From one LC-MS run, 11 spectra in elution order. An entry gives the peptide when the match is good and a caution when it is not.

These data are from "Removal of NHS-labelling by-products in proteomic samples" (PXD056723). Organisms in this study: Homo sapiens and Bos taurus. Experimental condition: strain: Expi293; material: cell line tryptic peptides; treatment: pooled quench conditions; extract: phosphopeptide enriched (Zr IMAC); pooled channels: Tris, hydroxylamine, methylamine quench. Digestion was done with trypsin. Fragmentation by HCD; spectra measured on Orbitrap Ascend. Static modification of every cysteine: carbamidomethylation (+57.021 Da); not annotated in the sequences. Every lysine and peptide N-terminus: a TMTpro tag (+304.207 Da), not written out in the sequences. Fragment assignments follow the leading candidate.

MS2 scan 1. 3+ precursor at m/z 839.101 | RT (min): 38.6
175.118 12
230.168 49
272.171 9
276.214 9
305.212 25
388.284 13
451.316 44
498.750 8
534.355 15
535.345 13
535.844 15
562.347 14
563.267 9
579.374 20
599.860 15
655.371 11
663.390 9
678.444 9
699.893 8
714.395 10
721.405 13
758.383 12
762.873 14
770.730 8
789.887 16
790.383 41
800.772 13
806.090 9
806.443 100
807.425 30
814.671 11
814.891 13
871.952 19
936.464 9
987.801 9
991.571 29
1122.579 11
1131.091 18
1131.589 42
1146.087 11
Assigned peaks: whole tag at 305.212, y1 at 451.316, b5++ at 498.750, y2-NH3 at 562.347, b6++ at 563.267, y2 at 579.374, y3 at 678.444, b10++ at 762.873, p-H3PO4+++ at 806.443, y6 at 991.571
Putative peptide: RRPS(+79.97)DENTIAPSEVQK, probability 0.90
Elemental formula: C91[13C]14H178N27[15N]4O37P

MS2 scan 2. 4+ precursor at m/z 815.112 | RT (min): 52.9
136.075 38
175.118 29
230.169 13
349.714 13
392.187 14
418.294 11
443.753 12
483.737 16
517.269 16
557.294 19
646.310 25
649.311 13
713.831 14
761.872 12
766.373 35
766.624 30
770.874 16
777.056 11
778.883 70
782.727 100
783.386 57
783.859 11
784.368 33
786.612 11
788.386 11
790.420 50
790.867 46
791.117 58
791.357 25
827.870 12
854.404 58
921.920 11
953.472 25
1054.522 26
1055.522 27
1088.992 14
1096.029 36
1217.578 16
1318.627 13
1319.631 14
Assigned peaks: Imm-Y at 136.075, y1 at 175.118, b4-H3PO4++ at 349.714, y6++ at 392.187, b6-H3PO4++ at 483.737, y4 at 517.269, y5 at 646.310, b9-H3PO4++ at 649.311, b10-H3PO4++ at 713.831, y7 at 854.404, y8 at 953.472, y9 at 1054.522, y9 13C at 1055.522, y19-NH3++ at 1088.992, y10 at 1217.578, y11 at 1318.627, y11 13C at 1319.631
Putative peptide: RAPS(+79.97)TS(+79.97)PSFEGTQETYTVAHEENVR, probability 0.75 or RAPS(+79.97)TSPS(+79.97)FEGTQETYTVAHEENVR, probability 0.10 or RAPS(+79.97)T(+79.97)SPSFEGTQETYTVAHEENVR, probability 0.05
These differ only in where the modification sits.

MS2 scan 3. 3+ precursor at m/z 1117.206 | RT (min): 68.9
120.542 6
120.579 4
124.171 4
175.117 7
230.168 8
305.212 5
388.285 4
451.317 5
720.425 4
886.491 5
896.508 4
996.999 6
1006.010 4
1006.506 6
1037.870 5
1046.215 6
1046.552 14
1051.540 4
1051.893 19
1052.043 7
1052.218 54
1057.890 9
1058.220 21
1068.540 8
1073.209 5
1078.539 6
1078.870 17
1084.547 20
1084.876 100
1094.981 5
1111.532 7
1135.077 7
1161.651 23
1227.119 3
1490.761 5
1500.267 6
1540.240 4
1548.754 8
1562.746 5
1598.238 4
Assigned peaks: y1 at 175.117, whole tag at 305.212, b4 at 720.425, b6-H3PO4 at 886.491, y8 at 896.508, y20++ at 1051.540, y20++ 13C at 1052.043, p-H3PO4+++ at 1084.547, b17++ at 1094.981, p-NH3+++ at 1111.532, y11 at 1161.651
Putative peptide: SATRPS(+79.97)PS(+79.97)PERSSTGPEPPAPTPLLAER, probability 0.50

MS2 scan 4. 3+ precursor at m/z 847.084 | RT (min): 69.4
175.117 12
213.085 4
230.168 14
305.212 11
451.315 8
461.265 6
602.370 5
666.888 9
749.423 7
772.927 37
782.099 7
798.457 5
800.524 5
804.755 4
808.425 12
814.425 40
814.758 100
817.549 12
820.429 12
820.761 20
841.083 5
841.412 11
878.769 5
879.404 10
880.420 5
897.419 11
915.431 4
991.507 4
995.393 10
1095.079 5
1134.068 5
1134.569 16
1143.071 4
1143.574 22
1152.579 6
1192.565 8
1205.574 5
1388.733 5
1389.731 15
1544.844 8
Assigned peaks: y1 at 175.117, whole tag at 305.212, b2-H3PO4 at 461.265, y8++ at 602.370, y9++ at 666.888, y11++ at 772.927, y4-NH3 at 800.524, p-H3PO4+++ at 814.425, p-H3PO4+++ 13C at 814.758, y4 at 817.549, p-H2O+++ at 841.083, p-NH3+++ at 841.412, b6-H3PO4 at 897.419, b6 at 995.393, b16-H3PO4++ at 1134.068, y11 at 1544.844
Putative peptide: SS(+79.97)FSSDPDESEGIPLKR, probability 0.35 or S(+79.97)SFSSDPDESEGIPLKR, probability 0.30 or SSFS(+79.97)SDPDESEGIPLKR, probability 0.15 or SSFSS(+79.97)DPDESEGIPLKR, probability 0.10
These differ only in where the modification sits.

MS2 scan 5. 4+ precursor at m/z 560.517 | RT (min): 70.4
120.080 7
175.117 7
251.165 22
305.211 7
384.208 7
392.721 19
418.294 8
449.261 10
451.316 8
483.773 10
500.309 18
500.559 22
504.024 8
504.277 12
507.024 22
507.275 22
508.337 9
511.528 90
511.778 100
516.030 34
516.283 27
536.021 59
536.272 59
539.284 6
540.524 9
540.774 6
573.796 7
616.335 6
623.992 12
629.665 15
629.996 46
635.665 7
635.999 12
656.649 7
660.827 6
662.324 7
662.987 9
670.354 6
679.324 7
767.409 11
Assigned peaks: y1 at 175.117, y4++ at 251.165, whole tag at 305.211, y7-NH3++ at 384.208, y7++ at 392.721, b1 at 418.294, y8++ at 449.261, y9-H3PO4++ at 483.773, p-H3PO4++++ at 536.021, p-H3PO4++++ 13C at 536.272, b7-H3PO4++ at 539.284, y6-NH3 at 670.354, b9-H3PO4++ at 679.324, y7-NH3 at 767.409
Putative peptide: LMRS(+79.97)STDS(+79.97)LPGELRGR, probability 0.40 or LMRSS(+79.97)TDS(+79.97)LPGELRGR, probability 0.35 or LMRSST(+79.97)DS(+79.97)LPGELRGR, probability 0.10
These differ only in where the modification sits.

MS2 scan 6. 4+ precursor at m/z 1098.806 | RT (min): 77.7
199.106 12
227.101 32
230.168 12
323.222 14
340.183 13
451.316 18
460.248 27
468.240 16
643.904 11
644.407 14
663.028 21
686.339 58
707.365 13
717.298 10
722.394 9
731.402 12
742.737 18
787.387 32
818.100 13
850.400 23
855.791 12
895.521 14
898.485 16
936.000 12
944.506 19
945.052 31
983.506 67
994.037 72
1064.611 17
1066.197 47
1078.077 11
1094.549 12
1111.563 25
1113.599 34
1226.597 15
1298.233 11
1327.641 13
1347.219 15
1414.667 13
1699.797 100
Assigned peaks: int TP at 199.106, int PE at 227.101, int PEL at 340.183, y4 at 460.248, int PELQ at 468.240, b12+++ at 663.028, y6 at 686.339, b7-H2O++ at 722.394, b7++ at 731.402, b15+++ at 742.737, y7 at 787.387, b17+++ at 818.100, y16++ at 850.400, b18+++ at 855.791, b11-H3PO4++ at 895.521, b19+++ at 898.485, b11-NH3++ at 936.000, b11++ at 944.506, b12-H3PO4++ at 945.052, y9 at 983.506, b12++ at 994.037, b15-H3PO4++ at 1064.611, b14++ at 1078.077, b25+++ at 1094.549, y10 at 1111.563, b15++ at 1113.599, y11 at 1226.597, b19-H3PO4++ at 1298.233, y12 at 1327.641, b19++ at 1347.219, y13 at 1414.667, y16 at 1699.797
Putative peptide: NRSSVKT(+79.97)PETVVPAAPELQPSTSTDQPVTPEPTSR, probability 0.35 or NRSS(+79.97)VKTPETVVPAAPELQPSTSTDQPVTPEPTSR, probability 0.25 or NRS(+79.97)SVKTPETVVPAAPELQPSTSTDQPVTPEPTSR, probability 0.20 or NRSSVKTPET(+79.97)VVPAAPELQPSTSTDQPVTPEPTSR, probability 0.05
These differ only in where the modification sits.

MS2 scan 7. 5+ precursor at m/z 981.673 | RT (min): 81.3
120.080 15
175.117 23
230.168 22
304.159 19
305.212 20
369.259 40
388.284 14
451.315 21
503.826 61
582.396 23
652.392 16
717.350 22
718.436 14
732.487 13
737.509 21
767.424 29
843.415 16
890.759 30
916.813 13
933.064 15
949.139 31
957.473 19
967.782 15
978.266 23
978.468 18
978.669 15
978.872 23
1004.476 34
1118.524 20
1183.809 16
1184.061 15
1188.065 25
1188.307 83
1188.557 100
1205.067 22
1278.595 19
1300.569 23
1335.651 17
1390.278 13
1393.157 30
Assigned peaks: Imm-F at 120.080, y1 at 175.117, y2 at 304.159, whole tag at 305.212, b1++ at 369.259, b4++ at 503.826, b7++ at 652.392, y15+++ at 717.350, b1 at 737.509, b9++ at 767.424, p-NH3^5 at 978.266, p-NH3^5 13C at 978.468, p-NH3^5 13C2 at 978.669, p-NH3^5 13C3 at 978.872, b13++ at 1004.476, b15++ at 1118.524, y18++ at 1205.067, y19++ at 1278.595
Putative peptide: KPATPAEDDEDDDIDLFGSDNEEEDKEAAQLREER, probability 0.90
Elemental formula: C187[13C]21H326N48[15N]6O81

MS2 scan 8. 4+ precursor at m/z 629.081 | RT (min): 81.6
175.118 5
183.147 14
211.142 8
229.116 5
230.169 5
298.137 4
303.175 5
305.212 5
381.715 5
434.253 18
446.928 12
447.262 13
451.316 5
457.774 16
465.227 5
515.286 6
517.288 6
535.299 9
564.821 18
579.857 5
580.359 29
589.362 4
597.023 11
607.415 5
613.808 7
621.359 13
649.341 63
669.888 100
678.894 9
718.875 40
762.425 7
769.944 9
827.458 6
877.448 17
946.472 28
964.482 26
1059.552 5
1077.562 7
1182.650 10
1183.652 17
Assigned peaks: y1 at 175.118, int LP-CO at 183.147, int LP at 211.142, int LD at 229.116, whole tag at 305.212, b1 at 434.253, y5-H3PO4++ at 457.774, y6-H3PO4++ at 515.286, b2 at 535.299, y7-H3PO4++ at 564.821, y2 at 607.415, y7++ at 613.808, y8-H3PO4++ at 621.359, b3 at 649.341, y9-H3PO4++ at 669.888, y9++ at 718.875, b4 at 762.425, y11-H3PO4++ at 769.944, y12-H3PO4++ at 827.458, b5 at 877.448, b6-H2O at 946.472, b6 at 964.482, b7-H2O at 1059.552, b7 at 1077.562
Putative peptide: ETNLDSLPLVDTHS(+79.97)KR, probability 0.65 or ETNLDSLPLVDT(+79.97)HSKR, probability 0.30
These differ only in where the modification sits.

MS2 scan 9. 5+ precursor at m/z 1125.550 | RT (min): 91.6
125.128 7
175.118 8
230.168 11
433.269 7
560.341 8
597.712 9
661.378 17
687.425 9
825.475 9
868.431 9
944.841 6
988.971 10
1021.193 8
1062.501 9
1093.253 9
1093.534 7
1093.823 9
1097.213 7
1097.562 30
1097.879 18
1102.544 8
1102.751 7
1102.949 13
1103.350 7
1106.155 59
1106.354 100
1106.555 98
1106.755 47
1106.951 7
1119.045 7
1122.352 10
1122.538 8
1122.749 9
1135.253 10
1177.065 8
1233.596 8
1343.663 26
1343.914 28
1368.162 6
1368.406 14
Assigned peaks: y1 at 175.118, b1 at 433.269, y7++ at 560.341, b8+++ at 597.712, b3 at 661.378, b11+++ at 687.425, y12++ at 868.431, y15-H3PO4++ at 988.971, b20+++ at 1021.193, y16-H3PO4++ at 1062.501, b13-NH3++ at 1106.155, y17-H3PO4++ at 1119.045
Putative peptide: QVEPPAKKPATPAEDDEDDDIDLFGS(+79.97)DNEEEDKEAAQLR, probability 0.80 or QVEPPAKKPAT(+79.97)PAEDDEDDDIDLFGSDNEEEDKEAAQLR, probability 0.05
These differ only in where the modification sits.

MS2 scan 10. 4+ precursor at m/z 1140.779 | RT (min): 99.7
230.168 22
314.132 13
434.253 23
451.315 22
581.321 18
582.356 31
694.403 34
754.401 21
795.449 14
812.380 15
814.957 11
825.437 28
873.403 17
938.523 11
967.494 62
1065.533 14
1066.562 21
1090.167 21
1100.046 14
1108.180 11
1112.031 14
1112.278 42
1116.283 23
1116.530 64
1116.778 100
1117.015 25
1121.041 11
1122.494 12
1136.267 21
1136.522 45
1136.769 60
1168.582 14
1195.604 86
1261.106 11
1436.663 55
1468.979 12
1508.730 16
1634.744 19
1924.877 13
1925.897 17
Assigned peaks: int PTD at 314.132, b1 at 434.253, y1 at 451.315, b2 at 581.321, y2 at 582.356, b3 at 694.403, y4 at 754.401, b4 at 795.449, y9++ at 814.957, y5 at 825.437, y6 at 938.523, b6 at 967.494, y13++ at 1065.533, b7 at 1066.562, y14-H3PO4++ at 1100.046, p-H3PO4++++ at 1116.283, p-H3PO4++++ 13C at 1116.530, p-H3PO4++++ 13C2 at 1116.778, y23+++ at 1122.494, p-H2O++++ at 1136.267, p-NH3++++ at 1136.522, p-NH3++++ 13C at 1136.769, y15-H3PO4++ at 1168.582, b8 at 1195.604, b11 at 1508.730, b15 at 1924.877, b15 13C at 1925.897
Putative peptide: EFITGDVEPTDAESEW(+15.99)HS(+79.97)ENEEEEKLAGDMK, probability 0.95 or EFITGDVEPTDAESEWH(+15.99)S(+79.97)ENEEEEKLAGDMK, probability 0.05
These differ only in where the modification sits.
Elemental formula: C174[13C]21H299N40[15N]6O74PS

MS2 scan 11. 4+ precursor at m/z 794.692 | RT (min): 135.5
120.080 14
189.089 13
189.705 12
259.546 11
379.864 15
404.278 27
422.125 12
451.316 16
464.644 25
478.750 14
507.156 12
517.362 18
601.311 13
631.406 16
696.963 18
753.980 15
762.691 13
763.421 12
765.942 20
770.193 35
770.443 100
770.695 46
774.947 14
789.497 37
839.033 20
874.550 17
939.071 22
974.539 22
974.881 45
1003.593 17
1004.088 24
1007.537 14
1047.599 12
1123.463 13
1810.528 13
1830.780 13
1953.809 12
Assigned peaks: b1 at 404.278, y7+++ at 464.644, b2 at 517.362, b3 at 631.406, y8++ at 753.980, p-H3PO4++++ at 770.193, p-H3PO4++++ 13C at 770.443, p-H3PO4++++ 13C2 at 770.695, y9++ at 789.497, y10++ at 839.033, y11++ at 874.550, y12++ at 939.071, y13++ at 1003.593, y13++ 13C at 1004.088
Putative peptide: VLNTGS(+79.97)DVEEAVADALKKPAR, probability 0.65 or VLNT(+79.97)GSDVEEAVADALKKPAR, probability 0.35
These differ only in where the modification sits.